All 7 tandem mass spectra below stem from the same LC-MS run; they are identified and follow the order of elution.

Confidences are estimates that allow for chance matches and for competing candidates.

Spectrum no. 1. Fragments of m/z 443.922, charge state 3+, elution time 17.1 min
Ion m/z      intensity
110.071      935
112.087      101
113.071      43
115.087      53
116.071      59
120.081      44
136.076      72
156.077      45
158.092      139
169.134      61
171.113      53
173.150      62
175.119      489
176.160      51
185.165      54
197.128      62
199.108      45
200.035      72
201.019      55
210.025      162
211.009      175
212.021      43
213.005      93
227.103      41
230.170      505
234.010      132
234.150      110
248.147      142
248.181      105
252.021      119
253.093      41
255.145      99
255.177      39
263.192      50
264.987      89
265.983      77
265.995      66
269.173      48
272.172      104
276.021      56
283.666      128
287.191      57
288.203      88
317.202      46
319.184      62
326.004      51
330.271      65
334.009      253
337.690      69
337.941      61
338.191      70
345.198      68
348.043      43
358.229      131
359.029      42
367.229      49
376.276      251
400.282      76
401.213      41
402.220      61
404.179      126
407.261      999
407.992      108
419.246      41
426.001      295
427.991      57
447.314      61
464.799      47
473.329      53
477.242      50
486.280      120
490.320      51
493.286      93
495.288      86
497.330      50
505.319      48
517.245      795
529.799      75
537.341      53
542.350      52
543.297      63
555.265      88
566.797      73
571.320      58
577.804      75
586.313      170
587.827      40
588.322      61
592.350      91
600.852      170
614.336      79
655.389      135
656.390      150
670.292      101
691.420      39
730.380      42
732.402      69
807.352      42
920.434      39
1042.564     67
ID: [TMT6plex]-DGDPK[TMT6plex]SPR (0.98)
Explained intensity: 33%; Precursor neutral mass: 1328.744 Da
Peak labels: 112.087 is imm R-NH3, 158.092 is y1-NH3, 175.119 is y1, 230.170 is intact tag, 255.145 is y2-NH3, 272.172 is y2, 317.202 is a1, 345.198 is b1, 402.220 is b2, 407.261 is y5^2+, 486.280 is b5^2+, 493.286 is y7^2+, 517.245 is b3, 529.799 is b6^2+, 542.350 is internal PK[TMT6plex]S

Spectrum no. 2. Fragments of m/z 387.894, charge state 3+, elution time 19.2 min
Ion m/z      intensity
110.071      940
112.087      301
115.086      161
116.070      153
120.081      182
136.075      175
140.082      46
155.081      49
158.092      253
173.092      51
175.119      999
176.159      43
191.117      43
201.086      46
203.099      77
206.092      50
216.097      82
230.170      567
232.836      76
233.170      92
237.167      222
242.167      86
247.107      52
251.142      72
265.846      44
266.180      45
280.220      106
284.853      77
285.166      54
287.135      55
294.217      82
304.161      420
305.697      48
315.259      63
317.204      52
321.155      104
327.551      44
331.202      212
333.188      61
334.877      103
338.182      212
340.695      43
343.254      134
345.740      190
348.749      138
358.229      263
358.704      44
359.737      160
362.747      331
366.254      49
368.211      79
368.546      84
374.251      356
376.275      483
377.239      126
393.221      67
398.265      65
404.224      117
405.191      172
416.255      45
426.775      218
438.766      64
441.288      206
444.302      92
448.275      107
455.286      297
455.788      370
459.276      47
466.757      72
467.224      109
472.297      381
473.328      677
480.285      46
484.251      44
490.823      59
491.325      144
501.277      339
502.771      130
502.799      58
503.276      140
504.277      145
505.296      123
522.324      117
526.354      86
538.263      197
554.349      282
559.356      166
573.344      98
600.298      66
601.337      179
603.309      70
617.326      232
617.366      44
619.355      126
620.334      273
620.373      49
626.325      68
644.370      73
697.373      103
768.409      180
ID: [TMT6plex]-FAGRPTQR (0.99)
Explained intensity: 25%; Precursor neutral mass: 1160.660 Da
Peak labels: 112.087 is imm R-NH3, 120.081 is imm F, 158.092 is y1-NH3, 175.119 is y1, 230.170 is intact tag, 251.142 is y4^2+, 285.166 is y2-H2O, 331.202 is b4^2+, 377.239 is b1, 393.221 is y7^2+, 404.224 is y3, 448.275 is b2, 484.251 is y4-NH3, 501.277 is y4, 505.296 is b3, 644.370 is b4-NH3, 697.373 is y6-NH3, 768.409 is y7-NH3

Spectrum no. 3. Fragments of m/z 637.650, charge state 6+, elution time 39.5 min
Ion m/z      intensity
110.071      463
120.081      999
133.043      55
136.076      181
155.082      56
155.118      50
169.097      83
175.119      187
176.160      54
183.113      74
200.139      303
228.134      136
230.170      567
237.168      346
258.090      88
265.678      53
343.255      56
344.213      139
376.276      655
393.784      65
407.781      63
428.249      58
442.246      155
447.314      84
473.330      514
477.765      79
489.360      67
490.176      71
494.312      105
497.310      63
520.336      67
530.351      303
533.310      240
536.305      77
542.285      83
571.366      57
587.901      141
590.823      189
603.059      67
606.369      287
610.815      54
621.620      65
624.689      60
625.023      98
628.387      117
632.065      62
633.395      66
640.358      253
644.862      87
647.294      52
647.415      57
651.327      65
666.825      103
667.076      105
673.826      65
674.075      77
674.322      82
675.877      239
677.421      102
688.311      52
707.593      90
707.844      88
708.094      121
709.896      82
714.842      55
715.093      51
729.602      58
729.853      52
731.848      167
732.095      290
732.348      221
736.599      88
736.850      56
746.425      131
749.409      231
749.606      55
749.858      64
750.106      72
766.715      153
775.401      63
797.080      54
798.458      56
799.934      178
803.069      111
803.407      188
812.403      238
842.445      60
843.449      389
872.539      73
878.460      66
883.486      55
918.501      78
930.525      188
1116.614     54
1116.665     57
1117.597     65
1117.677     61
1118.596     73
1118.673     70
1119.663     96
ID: [TMT6plex]-TLTSGGHAEHEGK[TMT6plex]PYC[Carbamidomethyl]NHPC[Carbamidomethyl]YSAMFGPK[TMT6plex] (0.90)
Explained intensity: 38%; Precursor neutral mass: 3819.856 Da
Peak labels: 110.071 is imm H, 120.081 is imm F, 133.043 is imm C(cam), 136.076 is imm Y, 230.170 is intact tag, 237.168 is y2^2+, 265.678 is y3^2+, 376.276 is y1, 442.246 is b7^2+, 473.330 is y2, 477.765 is b8^2+, 530.351 is y3, 542.285 is b9^2+, 610.815 is b10^2+, 677.421 is y4, 746.425 is b6, 766.715 is b17^3+, 812.403 is b18^3+, 883.486 is b7

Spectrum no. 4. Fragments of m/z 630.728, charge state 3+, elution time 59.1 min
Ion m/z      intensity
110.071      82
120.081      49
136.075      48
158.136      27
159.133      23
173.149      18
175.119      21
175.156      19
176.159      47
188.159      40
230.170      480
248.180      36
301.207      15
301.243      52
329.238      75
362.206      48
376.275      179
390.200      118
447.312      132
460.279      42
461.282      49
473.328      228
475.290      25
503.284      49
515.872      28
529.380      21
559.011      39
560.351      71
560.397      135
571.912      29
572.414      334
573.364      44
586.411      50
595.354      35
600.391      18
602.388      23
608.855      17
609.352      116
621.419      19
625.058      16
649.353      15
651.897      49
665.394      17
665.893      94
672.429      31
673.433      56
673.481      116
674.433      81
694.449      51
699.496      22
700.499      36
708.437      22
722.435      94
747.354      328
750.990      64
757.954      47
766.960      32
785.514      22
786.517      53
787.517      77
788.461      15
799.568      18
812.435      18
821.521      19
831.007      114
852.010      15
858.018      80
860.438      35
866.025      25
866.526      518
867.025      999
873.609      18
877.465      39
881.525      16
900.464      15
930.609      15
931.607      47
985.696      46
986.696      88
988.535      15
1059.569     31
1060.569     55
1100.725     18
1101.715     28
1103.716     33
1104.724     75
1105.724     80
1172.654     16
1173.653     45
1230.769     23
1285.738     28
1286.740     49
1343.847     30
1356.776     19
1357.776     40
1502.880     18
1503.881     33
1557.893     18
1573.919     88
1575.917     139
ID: [TMT6plex]-C[Carbamidomethyl]IEDLK[TMT6plex]LLAK[TMT6plex] (0.99)
Explained intensity: 35%; Precursor neutral mass: 1889.162 Da
Peak labels: 230.170 is intact tag, 362.206 is a1, 376.275 is y1, 390.200 is b1, 447.312 is y2, 475.290 is a2, 503.284 is b2, 515.872 is y5^2+, 560.397 is y3, 572.414 is y6^2+, 609.352 is b6^2+, 621.419 is y7-NH3^2+, 625.058 is parent-NH3^3+, 665.893 is b7^2+, 673.481 is y4, 694.449 is y8^2+, 722.435 is b8^2+, 747.354 is b4, 750.990 is y9^2+, 757.954 is b9^2+, 860.438 is b5
Probably mixed in: [TMT6plex]-VMVILPK[TMT6plex] (2+), giving 460.279 is b2, 473.328 is y2, 586.411 is y3, 672.429 is b4, 699.496 is y4, 785.514 is b5

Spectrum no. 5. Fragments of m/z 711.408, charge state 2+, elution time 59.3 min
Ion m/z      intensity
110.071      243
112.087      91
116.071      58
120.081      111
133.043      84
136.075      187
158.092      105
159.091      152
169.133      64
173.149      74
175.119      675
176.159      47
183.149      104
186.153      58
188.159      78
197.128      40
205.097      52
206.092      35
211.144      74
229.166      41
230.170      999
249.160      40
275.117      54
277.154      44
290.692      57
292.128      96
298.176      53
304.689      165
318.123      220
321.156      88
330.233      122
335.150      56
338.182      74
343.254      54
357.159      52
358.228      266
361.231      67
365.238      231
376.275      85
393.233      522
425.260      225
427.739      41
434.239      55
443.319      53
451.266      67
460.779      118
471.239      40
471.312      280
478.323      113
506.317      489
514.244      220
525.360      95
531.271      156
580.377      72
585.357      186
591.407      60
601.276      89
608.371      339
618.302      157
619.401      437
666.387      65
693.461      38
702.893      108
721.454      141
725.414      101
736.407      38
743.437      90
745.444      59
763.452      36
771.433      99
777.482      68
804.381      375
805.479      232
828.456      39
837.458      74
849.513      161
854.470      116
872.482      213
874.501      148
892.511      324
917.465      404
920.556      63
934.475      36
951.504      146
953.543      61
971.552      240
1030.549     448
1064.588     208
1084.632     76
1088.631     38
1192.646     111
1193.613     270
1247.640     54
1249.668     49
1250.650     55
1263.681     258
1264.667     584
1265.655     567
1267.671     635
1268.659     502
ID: [TMT6plex]-QINWTVLYR (0.99)
Explained intensity: 30%; Precursor neutral mass: 1420.801 Da
Peak labels: 112.087 is imm R-NH3, 136.075 is imm Y, 158.092 is y1-NH3, 159.091 is imm W, 175.119 is y1, 230.170 is intact tag, 321.156 is y2-NH3, 330.233 is a1, 338.182 is y2, 358.228 is b1, 434.239 is y3-NH3, 443.319 is a2, 451.266 is y3, 471.312 is b2, 585.357 is b3, 702.893 is parent-NH3^2+, 743.437 is a4, 771.433 is b4, 837.458 is y6, 854.470 is b5-H2O, 872.482 is b5, 934.475 is y7-NH3, 951.504 is y7, 953.543 is b6-H2O, 971.552 is b6, 1064.588 is y8, 1084.632 is b7
Probably mixed in: [TMT6plex]-YIIWSPVC[Carbamidomethyl]R (2+), giving 335.150 is y2, 506.317 is b2, 531.271 is y4, 618.302 is y5, 619.401 is b3, 804.381 is y6, 805.479 is b4, 892.511 is b5, 917.465 is y7, 1030.549 is y8, 1088.631 is b7

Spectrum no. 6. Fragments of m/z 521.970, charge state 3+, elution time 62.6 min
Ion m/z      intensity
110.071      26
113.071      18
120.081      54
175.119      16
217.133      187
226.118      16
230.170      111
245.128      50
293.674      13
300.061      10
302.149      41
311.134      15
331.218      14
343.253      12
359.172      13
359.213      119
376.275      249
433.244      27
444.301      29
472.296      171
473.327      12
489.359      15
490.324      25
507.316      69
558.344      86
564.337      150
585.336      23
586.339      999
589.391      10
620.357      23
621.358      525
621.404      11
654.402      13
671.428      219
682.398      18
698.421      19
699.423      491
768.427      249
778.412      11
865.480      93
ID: [TMT6plex]-ELNLPFGGMK[TMT6plex] (0.99)
Explained intensity: 93%; Precursor neutral mass: 1562.888 Da
Peak labels: 120.081 is imm F, 217.133 is internal PF-CO, 230.170 is intact tag, 245.128 is internal PF, 302.149 is internal PFG, 331.218 is a1, 359.172 is internal PFGG, 359.213 is b1, 376.275 is y1, 433.244 is y6^2+, 444.301 is a2, 472.296 is b2, 507.316 is y2, 558.344 is a3, 564.337 is y3, 586.339 is b3, 621.358 is y4, 671.428 is a4, 682.398 is b4-NH3, 699.423 is b4, 768.427 is y5, 865.480 is y6

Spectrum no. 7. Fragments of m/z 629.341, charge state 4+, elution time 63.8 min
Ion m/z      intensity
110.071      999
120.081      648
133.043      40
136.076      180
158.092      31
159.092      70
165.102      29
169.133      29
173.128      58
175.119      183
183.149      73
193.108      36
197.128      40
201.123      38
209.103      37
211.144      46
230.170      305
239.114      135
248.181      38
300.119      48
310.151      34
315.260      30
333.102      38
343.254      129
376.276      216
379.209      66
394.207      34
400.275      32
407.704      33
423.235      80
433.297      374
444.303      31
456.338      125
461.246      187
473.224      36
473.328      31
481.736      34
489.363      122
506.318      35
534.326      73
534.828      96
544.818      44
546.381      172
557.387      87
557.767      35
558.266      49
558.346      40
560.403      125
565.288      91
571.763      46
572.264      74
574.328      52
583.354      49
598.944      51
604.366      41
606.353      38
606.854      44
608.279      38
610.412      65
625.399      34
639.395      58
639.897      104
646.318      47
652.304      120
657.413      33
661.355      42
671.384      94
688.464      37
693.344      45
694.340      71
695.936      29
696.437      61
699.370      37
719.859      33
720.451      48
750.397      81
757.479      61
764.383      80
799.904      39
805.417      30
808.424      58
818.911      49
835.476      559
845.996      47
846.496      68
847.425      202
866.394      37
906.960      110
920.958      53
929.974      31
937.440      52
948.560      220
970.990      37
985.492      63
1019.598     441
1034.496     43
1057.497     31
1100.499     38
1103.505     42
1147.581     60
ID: [TMT6plex]-GITC[Carbamidomethyl]FLVDRDTEGFQIGK[TMT6plex] (0.98)
Explained intensity: 24%; Precursor neutral mass: 2513.335 Da
Peak labels: 120.081 is imm F, 133.043 is imm C(cam), 230.170 is intact tag, 376.276 is y1, 400.275 is b2, 433.297 is y2, 473.328 is a3, 546.381 is y3, 657.413 is y4-NH3, 661.355 is b4, 808.424 is b5, 818.911 is b12^2+, 847.425 is b13^2+, 920.958 is b14^2+

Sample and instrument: Organism: Mus musculus. Digestion of the proteins employed trypsin. Note that the data were acquired on Orbitrap Exploris 240 with HCD fragmentation.